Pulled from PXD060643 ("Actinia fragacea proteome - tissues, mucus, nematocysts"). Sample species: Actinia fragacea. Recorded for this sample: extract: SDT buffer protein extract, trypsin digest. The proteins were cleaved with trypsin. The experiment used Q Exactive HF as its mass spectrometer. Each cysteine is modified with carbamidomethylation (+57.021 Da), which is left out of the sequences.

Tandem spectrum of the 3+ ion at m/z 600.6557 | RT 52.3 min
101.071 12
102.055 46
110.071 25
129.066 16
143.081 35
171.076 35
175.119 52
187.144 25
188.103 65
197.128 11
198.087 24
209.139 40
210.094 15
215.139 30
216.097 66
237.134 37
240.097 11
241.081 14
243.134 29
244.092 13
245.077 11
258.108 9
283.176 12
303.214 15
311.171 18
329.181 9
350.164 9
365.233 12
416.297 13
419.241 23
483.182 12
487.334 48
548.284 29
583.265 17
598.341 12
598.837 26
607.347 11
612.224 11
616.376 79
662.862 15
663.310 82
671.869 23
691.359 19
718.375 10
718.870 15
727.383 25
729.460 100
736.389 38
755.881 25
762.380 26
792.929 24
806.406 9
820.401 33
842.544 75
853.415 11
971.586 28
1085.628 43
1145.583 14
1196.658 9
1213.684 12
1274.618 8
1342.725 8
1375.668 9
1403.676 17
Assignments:
m/z 175.119: y1+ +R
m/z 303.214: y2+ +K
m/z 416.297: y3+ +L
m/z 487.334: y4+ +A
m/z 616.376: y5+ +E
m/z 729.460: y6+ +L
m/z 365.233: y6++
m/z 842.544: y7+ +L
m/z 971.586: y8+ +E
m/z 1085.628: y9+ +N
m/z 1213.684: y10+ +Q
m/z 607.347: y10++
m/z 1342.725: y11+ +E
m/z 671.869: y11++
m/z 736.389: y12++ +E
m/z 792.929: y13++ +L
m/z 216.097: b2+ +NT
m/z 329.181: b3+ +L
m/z 1196.658: y10-NH3+
m/z 598.341: y10-H2O++
m/z 598.837: y10-NH3++
m/z 662.862: y11-H2O++
m/z 727.383: y12-H2O++
m/z 198.087: b2-H2O+
m/z 311.171: b3-H2O+
m/z 188.103: a2+
m/z 187.144: int. TL-CO
m/z 197.128: int. TL-H2O
m/z 215.139: int. TL
m/z 240.097: int. EQ-H2O
m/z 243.134: int. LE
m/z 244.092: int. NE
m/z 258.108: int. EQ
m/z 101.071: imm Q
m/z 102.055: imm E
Assignment: NTLEEQNELLEALKR [very strong]
PTMs: none; Elemental formula: C76H130N22O28; Intensity explained: 63%; Cleavages seen: 13 of 14; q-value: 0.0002; Measured neutral mass: 1798.945 Da; Order not shown by the fragments: N1-T2